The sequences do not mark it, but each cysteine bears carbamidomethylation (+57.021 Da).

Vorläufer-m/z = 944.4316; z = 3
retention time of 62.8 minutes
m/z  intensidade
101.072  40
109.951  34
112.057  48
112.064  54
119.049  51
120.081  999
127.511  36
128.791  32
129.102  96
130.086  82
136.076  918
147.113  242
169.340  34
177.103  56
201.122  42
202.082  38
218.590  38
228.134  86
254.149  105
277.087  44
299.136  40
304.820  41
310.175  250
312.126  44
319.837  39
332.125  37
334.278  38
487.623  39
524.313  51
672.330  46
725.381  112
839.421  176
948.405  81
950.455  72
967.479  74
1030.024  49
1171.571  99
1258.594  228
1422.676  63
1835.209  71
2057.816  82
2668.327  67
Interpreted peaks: y1 +K 147.113, y2 +Y 310.175, y4 +TI 524.313, y6 +SN 725.381, y7 +N 839.421, y8 +Q 967.479, y10 +GF 1171.571, y11 +S 1258.594, b7 672.330, b9 +M[Oxidation]E 948.405, y1-H2O 129.102, y1-NH3 130.086, y8-NH3 950.455, b3-H2O 254.149, internal SL 201.122, internal NS 202.082, internal LN 228.134, Q immonium 101.072, F immonium 120.081, Y immonium 136.076
Likeliest peptide: ASLNQSAM[Oxidation]EFSDLYSGFQNSNTIYK [strong]
Formula: C123H183N31O44S | Bond coverage: 10 of 24 | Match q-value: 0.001 | From protein: Chemotaxis protein CheA (cheA, S5ZLZ8) | Stretches of unproven order: A1-A7, M8-E9, F10-Y14, G16-F17, S20-N21, T22-I23

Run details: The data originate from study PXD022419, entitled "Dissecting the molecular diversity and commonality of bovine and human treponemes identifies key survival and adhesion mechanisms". The sample: organism: Treponema pedis; material: cell pellet. Digest: trypsin. Spectrometer: Q Exactive.